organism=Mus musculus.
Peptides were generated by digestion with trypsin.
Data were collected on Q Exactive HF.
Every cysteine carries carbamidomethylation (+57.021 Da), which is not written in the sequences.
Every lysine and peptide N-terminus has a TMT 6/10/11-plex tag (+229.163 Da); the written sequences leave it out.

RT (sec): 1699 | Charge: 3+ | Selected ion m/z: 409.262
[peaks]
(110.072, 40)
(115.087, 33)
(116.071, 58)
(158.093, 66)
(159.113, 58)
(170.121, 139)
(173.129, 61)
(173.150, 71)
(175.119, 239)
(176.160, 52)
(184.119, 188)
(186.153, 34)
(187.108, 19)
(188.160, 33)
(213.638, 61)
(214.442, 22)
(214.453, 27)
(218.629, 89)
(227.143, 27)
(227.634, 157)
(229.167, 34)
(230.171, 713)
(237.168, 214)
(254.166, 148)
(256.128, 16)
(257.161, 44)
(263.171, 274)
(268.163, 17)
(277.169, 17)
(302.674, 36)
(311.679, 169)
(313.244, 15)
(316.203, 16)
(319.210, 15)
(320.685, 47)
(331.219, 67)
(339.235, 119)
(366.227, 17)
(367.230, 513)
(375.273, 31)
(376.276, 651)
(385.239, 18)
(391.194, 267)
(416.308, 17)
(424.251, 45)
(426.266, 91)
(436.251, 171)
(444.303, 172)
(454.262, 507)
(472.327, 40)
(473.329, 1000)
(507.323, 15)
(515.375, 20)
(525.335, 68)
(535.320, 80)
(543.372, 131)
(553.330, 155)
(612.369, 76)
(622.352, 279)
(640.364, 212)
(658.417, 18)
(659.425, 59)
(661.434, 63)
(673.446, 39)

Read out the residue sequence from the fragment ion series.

At charge 3+, a precursor m/z of 409.262 gives a neutral mass of 1224.764 Da.

Here is the y series, read from the C-terminus and starting from water plus a proton (19.018):
y1 376.276: +357.258 = K(+229.16)
y2 473.329: +97.053 = P
y4 673.446: +200.117 = possibly L/I + S, or T + V
Interval from the last y ion to the full peptide (MH+): 552.33 = a gap of unknown composition

b series from the N-terminal end, starting value H+ (1.007):
b1 367.230: +366.223 = H with the terminal +229.16
b2 454.262: +87.032 = S
b3 553.330: +99.068 = V
b4 640.364: +87.034 = S
Subtracting water and the last b ion from MH+: 567.40 = a gap of unknown composition

b 640.364 plus y 473.329 differs from the neutral mass plus two protons by 113.09 = L/I

The peptide that matches is HSVSLPK, with a calculated mass of 1224.760 Da. Telling L from I takes more than these masses.

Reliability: 0.99
Ion assignments:
473.329  y(2)
230.171  intact tag
376.276  y(1)
367.230  b(1)
454.262  b(2)
622.352  b(4)-H2O
237.168  y(2) 2+
640.364  b(4)
184.119  b(1) 2+
436.251  b(2)-H2O
311.679  b(4)-H2O 2+
227.634  b(2) 2+
553.330  b(3)
339.235  a(1)
426.266  a(2)
218.629  b(2)-H2O 2+
535.320  b(3)-H2O
612.369  a(4)
525.335  a(3)
159.113  int. SV-CO
320.685  b(4) 2+
110.072  immonium H
673.446  y(4)
187.108  int. SV
277.169  b(3) 2+
268.163  b(3)-H2O 2+